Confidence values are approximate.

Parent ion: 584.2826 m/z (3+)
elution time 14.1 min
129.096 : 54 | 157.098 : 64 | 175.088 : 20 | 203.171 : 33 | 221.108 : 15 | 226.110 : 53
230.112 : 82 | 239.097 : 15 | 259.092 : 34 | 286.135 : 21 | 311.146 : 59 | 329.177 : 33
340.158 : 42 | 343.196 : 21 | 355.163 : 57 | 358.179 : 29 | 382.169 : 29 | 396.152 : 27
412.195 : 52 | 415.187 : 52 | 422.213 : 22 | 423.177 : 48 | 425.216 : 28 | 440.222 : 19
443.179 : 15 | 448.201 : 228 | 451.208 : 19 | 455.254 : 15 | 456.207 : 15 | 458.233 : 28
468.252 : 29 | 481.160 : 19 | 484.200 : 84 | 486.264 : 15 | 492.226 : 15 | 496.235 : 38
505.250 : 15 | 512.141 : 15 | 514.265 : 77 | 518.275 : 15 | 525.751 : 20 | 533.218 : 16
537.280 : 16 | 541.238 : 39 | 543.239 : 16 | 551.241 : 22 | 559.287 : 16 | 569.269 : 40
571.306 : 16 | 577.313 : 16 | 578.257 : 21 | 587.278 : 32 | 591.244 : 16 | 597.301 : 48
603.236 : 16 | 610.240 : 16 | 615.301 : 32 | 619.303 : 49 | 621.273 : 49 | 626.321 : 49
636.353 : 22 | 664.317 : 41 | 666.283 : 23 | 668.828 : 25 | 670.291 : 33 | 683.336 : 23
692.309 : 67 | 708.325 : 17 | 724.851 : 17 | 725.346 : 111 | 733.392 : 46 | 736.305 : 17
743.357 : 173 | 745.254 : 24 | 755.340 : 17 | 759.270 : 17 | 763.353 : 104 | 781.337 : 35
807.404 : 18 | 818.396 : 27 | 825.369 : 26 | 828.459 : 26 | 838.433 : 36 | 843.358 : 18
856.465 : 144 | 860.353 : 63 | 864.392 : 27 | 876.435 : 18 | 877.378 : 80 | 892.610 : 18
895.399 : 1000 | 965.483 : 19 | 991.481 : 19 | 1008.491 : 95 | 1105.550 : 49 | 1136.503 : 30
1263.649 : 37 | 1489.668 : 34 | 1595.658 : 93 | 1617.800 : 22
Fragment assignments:
| m/z | ion |
|---|---|
| 412.195 | y(4) |
| 541.238 | y(5) +E |
| 670.291 | y(6) +E |
| 895.399 | y(8) +PQ |
| 448.201 | y(8)(2+) |
| 1008.491 | y(9) +I |
| 1136.503 | y(10) +Q |
| 619.303 | y(11)(2+) +T |
| 668.828 | y(12)(2+) +V |
| 157.098 | b(2) +GV |
| 286.135 | b(3) +E |
| 415.187 | b(4) +E |
| 514.265 | b(5) +V |
| 615.301 | b(6) +T |
| 743.357 | b(7) +Q |
| 856.465 | b(8) +I |
| 781.337 | y(7)-17 |
| 877.378 | y(8)-18 |
| 991.481 | y(9)-17 |
| 724.851 | y(13)-17(2+) |
| 496.235 | b(5)-18 |
| 597.301 | b(6)-18 |
| 725.346 | b(7)-18 |
| 838.433 | b(8)-18 |
| 486.264 | a(5) |
| 828.459 | a(8) |
| 230.112 | int TQ |
| 259.092 | int EE |
| 343.196 | int TQI |
| 355.163 | int PQE |
| 396.152 | int EEH |
| 458.233 | int EVTQ |
| 468.252 | int IPQE |
| 484.200 | int PQEE |
| 621.273 | int PQEEH |
| 692.309 | int PQEEHA |
Match: GVEEVTQIPQEEHAAN
Est. probability: 0.99
Next best: -
Molecular formula: C73H115N21O29; Theoretical neutral mass: 1749.8170 Da; Backbone bonds with an ion: 10 of 15; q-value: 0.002; Species: Homo sapiens; Neutral mass: 1749.826 Da; Stretches of unproven order: G1-V2, P9-Q10, H13-N16

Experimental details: The specimen is from Homo sapiens. Recorded for this sample: run type: fraction series; strain: IHW09093; material: HLA-homozygous B lymphoblastoid cells; medium: RPMI with 15% fetal bovine serum and sodium pyruvate; extract: HLA-DQ-bound peptides (SPVL3 antibody affinity eluate); fraction: RP-HPLC fraction 18. Protease: none. The measurements were made on TripleTOF 5600.